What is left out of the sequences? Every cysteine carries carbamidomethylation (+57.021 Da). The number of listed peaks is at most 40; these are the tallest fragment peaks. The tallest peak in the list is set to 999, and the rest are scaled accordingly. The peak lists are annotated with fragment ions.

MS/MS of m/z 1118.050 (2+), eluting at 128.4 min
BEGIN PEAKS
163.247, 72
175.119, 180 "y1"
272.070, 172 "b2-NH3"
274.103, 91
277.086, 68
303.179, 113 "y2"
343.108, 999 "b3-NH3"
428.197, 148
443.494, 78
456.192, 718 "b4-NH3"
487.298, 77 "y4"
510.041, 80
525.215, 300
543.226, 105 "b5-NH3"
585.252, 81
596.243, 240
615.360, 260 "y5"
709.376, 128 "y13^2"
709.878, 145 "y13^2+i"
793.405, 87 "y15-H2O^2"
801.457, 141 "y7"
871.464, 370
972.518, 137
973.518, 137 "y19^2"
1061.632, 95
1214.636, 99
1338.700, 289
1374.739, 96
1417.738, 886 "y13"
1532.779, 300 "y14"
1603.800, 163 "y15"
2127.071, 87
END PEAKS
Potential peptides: {"CQALSAADPGSDLFSVQALQR at M+1": 0.90}
Mods: only the fixed ones | Molecular formula: C94H152N28O33S | Cleavages seen: 9 of 20 | Protein: Spectrin alpha chain, erythrocytic 1 (SPTA1, P02549) | Location: 1203-1223 | Protein's organism: Homo sapiens | Order taken from the database: C1-Q2, A3-A6, P9-F14, S15-V16, A18-L19

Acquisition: Species sampled: Homo sapiens. Proteolytic enzyme: trypsin. The technique used to fragment the peptides was HCD.